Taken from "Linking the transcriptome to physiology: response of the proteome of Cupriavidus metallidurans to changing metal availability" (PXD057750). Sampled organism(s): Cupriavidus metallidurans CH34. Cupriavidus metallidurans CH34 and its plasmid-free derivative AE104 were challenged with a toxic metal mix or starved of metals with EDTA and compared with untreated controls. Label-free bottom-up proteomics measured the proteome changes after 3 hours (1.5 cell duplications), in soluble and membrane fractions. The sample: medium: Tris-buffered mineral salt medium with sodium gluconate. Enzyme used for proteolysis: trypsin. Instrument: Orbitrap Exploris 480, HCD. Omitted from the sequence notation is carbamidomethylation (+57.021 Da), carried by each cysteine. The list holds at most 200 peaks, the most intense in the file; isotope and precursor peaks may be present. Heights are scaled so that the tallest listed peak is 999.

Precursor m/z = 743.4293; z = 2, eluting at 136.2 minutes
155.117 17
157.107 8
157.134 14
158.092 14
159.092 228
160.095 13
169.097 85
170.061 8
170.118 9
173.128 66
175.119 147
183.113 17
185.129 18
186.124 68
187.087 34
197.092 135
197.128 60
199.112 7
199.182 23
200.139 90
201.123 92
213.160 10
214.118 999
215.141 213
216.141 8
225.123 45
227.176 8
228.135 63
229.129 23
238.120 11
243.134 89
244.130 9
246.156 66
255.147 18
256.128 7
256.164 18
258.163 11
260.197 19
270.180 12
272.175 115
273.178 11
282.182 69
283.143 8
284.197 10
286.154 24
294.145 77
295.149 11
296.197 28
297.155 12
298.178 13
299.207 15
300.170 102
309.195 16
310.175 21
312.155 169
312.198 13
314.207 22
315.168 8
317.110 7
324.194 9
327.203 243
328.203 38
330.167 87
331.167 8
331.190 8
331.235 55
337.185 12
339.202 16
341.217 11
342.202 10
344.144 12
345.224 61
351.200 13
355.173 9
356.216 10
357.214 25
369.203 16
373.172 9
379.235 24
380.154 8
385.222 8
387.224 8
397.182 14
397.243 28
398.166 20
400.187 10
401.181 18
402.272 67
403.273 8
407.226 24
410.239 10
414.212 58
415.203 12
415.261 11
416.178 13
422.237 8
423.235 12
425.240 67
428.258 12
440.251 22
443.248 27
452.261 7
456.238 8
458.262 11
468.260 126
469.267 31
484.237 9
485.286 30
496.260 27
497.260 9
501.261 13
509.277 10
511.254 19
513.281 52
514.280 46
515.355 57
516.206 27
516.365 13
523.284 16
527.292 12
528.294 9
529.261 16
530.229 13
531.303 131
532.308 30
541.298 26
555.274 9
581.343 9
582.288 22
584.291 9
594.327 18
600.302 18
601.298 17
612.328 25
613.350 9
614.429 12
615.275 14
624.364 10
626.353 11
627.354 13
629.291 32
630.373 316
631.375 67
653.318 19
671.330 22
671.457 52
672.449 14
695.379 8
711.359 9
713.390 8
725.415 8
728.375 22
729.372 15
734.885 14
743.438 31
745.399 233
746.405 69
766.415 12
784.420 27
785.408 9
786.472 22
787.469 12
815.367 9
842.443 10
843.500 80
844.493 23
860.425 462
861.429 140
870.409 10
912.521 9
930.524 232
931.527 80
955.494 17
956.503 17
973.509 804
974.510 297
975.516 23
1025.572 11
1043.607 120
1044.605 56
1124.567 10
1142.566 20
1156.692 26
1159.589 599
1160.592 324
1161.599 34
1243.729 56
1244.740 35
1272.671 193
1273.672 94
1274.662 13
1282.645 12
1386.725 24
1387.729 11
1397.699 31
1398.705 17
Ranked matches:
* EISLLSGN[+0.9840]GVLAALK (99%)
PTMs: deamidation on N8 | Formula: C66H116N16O22 | Calculated monoisotopic mass: 1484.8450 Da | Protein: D-alanine--D-alanine ligase (ddl, Q1LIM8) | Protein positions: 29-43 | Species: Cupriavidus metallidurans | Stretches of unproven order: E1-I2, N8-G9, L14-K15
Ion assignments: y2 260.197, y3 331.235, y4 402.272, y5 515.355, y6 614.429, y8 786.472, y9 843.500, y10 930.524, y11 1043.607, y12 1156.692, y13 1243.729, b2 243.134, b3 330.167, b4 443.248, y3-NH3 314.207, y8-NH3^2 385.222, y10-H2O 912.521, b2-H2O 225.123, b3-H2O 312.155, b4-H2O 425.240, a2 215.141, b3 M+1 331.167, y4 M+1 403.273, y8 M+1 787.469, y10 M+1 931.527, y11 M+1 1044.605, y13 M+1 1244.740